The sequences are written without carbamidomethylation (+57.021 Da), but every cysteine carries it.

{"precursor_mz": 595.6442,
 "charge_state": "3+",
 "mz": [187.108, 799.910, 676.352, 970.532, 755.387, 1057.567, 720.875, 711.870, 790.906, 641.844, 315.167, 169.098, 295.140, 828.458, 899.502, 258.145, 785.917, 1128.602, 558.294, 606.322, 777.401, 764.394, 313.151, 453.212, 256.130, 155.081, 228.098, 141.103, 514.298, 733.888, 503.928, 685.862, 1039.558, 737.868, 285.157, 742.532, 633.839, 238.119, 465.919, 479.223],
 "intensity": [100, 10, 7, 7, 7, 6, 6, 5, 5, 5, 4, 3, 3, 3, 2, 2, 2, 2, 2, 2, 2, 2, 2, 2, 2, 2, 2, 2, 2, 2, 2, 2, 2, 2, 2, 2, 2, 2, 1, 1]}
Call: KADKADKAAASGPASASAPA (99%)
Modified residues: none | Elemental formula: C74H125N23O28 | Monoisotopic mass: 1783.9064 Da | Matched intensity: 86% | Cleavages seen: 11 of 19 | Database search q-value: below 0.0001 | Protein's organism: Mus musculus | Order not fixed by the main ion series: K1-D3, K4-A5, D6-A8, G12-P13, S15-A16, P19-A20
Peak assignments: 187.11 y2, 258.15 y3, 315.17 b3, 514.30 b5, 828.46 b8, 899.50 b9, 970.53 b10, 1057.57 b11, 606.32 b13^2, 641.84 b14^2, 720.88 b16^2, 764.39 b17^2, 799.91 b18^2, 169.10 y2-H2O, 1039.56 b11-H2O, 676.35 b15-H2O^2, 711.87 b16-H2O^2, 755.39 b17-H2O^2, 790.91 b18-H2O^2, 155.08 int(GP), 238.12 int(PAS-H2O), 256.13 int(PAS), 313.15 int(ASGP)

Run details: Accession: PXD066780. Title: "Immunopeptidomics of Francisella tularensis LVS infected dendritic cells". Peptides analyzed as is, no protease digest. Instrument for these spectra: Q Exactive.